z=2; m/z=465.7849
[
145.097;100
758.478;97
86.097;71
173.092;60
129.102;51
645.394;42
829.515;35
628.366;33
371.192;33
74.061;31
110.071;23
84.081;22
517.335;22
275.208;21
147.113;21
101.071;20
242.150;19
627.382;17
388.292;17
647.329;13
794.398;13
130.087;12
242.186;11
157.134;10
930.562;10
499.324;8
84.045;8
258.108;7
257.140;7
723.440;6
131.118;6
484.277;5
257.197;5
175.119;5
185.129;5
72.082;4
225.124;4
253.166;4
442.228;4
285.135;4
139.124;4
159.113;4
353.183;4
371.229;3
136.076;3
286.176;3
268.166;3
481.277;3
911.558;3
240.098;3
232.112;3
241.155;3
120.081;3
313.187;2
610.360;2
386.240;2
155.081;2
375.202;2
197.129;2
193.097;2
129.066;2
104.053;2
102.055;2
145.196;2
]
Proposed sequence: TALQELKK
Match confidence: 99%
Mods: none | Formula: C41H75N11O13 | Cleavages seen: 7 of 7 | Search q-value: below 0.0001 | Precursor neutral mass: 929.555 Da
Peak annotations:
m/z 147.113: y1
m/z 275.208: y2
m/z 388.292: y3
m/z 517.335: y4
m/z 645.394: y5
m/z 758.478: y6
m/z 829.515: y7
m/z 173.092: b2
m/z 286.176: b3
m/z 129.102: y1-H2O
m/z 130.087: y1-NH3
m/z 257.197: y2-H2O
m/z 499.324: y4-H2O
m/z 627.382: y5-H2O
m/z 628.366: y5-NH3
m/z 371.229: y6-NH3++
m/z 155.081: b2-H2O
m/z 268.166: b3-H2O
m/z 74.061: a1
m/z 145.097: a2
m/z 930.562: parent
m/z 157.134: internal-AL-CO
m/z 185.129: internal-AL
m/z 240.098: internal-QE-H2O
m/z 242.150: internal-LQ
m/z 242.186: internal-LK
m/z 258.108: internal-QE
m/z 313.187: internal-ALQ
m/z 353.183: internal-LQE-H2O
m/z 371.192: internal-LQE
m/z 442.228: internal-ALQE
m/z 484.277: internal-LQEL
m/z 84.045: immonium E-H2O
m/z 84.081: immonium K-NH3
m/z 86.097: immonium L/I
m/z 101.071: immonium Q
m/z 102.055: immonium E

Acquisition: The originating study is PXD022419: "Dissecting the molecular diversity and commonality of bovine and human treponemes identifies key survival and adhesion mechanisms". Sample details: organism: Treponema phagedenis; material: cell pellet. Proteolytic enzyme: trypsin. Data were collected on Q Exactive.